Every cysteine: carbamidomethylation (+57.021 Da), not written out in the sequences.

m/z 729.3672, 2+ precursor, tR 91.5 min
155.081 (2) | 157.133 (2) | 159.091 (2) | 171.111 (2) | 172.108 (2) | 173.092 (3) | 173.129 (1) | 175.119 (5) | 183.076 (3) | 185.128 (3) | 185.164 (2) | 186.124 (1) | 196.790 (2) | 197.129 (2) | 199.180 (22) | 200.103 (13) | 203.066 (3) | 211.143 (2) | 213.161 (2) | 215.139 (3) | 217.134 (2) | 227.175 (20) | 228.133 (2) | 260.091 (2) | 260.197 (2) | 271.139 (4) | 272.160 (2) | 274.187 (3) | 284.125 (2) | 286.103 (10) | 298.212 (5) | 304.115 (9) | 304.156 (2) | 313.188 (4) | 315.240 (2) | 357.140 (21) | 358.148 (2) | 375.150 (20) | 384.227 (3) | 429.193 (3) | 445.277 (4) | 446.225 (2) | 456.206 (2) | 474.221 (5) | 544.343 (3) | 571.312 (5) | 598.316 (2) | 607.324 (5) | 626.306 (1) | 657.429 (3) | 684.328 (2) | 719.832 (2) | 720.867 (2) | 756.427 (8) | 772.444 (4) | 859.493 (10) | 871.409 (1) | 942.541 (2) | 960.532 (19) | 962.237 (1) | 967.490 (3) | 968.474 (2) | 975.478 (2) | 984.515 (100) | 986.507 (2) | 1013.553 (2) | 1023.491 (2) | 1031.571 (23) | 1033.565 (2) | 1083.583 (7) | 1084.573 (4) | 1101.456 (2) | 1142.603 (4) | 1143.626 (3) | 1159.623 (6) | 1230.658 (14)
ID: SDTAVPMPLLEER (confidence 99%)
Elemental formula: C62H104N16O22S | Calculated mass: 1456.7232 Da | Mass error: -2.3 ppm | Explained intensity: 45% | Cleavages seen: 6 of 12 | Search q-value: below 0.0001 | Neutral mass: 1456.720 Da | Residues whose order the peaks leave open: S1-D2, P6-M7, P8-E12
What each peak is: 155.081 [int(TA-H2O)]; 171.111 [int(AV)]; 173.092 [int(TA)]; 175.119 [y1]; 197.129 [int(VP)]; 203.066 [b2]; 211.143 [int(PL)]; 272.160 [int(TAV)]; 286.103 [b3-H2O]; 304.115 [b3]; 357.140 [b4-H2O]; 375.150 [b4]; 446.225 [a5]; 456.206 [b5-H2O]; 474.221 [b5]; 756.427 [y6]; 967.490 [y8-NH3]; 984.515 [y8]; 1083.583 [y9]
Another precursor seems to contribute: ILAQATSDLVNAIK, 2+, precursor 728.92. Ions: 227.175 [b2]; 260.197 [y2]; 298.212 [b3]; 445.277 [y4]; 544.343 [y5]; 657.429 [y6]; 960.532 [y9]; 1031.571 [y10]; 1159.623 [y11]

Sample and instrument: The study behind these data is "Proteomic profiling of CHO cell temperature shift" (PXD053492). The sample analysed here came from Cricetulus griseus. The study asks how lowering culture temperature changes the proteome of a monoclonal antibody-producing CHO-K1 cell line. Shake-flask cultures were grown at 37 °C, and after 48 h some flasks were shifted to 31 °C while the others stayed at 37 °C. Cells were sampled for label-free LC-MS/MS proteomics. Experimental condition: strain: CHO-K1 (monoclonal antibody producing); material: cells; medium: SFM-II; treatment: temperature shift to 31 °C. Proteins were subjected to digestion with trypsin. Mass spectrometer Orbitrap Eclipse, fragmentation HCD.